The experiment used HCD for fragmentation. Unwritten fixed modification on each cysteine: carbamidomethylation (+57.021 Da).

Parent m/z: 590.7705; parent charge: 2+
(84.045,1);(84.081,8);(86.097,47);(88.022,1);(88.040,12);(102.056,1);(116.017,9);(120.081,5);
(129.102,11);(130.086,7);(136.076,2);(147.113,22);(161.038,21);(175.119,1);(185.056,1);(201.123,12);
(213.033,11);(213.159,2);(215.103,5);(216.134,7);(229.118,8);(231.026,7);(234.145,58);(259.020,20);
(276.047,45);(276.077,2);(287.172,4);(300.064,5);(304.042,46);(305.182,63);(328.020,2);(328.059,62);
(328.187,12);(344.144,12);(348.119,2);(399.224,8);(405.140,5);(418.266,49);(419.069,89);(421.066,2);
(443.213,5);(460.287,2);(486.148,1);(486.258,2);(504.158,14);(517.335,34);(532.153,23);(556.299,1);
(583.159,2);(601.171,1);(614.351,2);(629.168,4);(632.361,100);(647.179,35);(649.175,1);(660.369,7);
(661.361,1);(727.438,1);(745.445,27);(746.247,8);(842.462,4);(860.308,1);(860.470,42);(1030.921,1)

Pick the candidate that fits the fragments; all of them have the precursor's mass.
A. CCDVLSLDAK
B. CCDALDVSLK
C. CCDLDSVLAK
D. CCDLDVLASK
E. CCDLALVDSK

The answer is CCDLDVLASK, option D. The counts of b and y ions that match are 3 for A, 3 for B, 5 for C, 8 for D and 5 for E.

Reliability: 0.99
Labelled peaks: y(1)+ at 147.113 | y(2)+ at 234.145 | y(3)+ at 305.182 | y(4)+ at 418.266 | y(5)+ at 517.335 | y(6)+ at 632.361 | y(7)+ at 745.445 | y(8)+ at 860.470 | y(1)-H2O+ at 129.102 | y(1)-NH3+ at 130.086 | y(2)-H2O+ at 216.134 | y(3)-H2O+ at 287.172 | y(6)-H2O+ at 614.351 | y(7)-H2O+ at 727.438 | y(8)-H2O+ at 842.462 | int(DL-CO) at 201.123 | int(VL) at 213.159 | int(DV) at 215.103 | int(DL) at 229.118 | int(LDV) at 328.187 | int(DLD) at 344.144 | int(DVLA) at 399.224 | int(DLDV) at 443.213 | Imm-K-NH3 at 84.081 | Imm-L/I at 86.097 | Imm-D at 88.040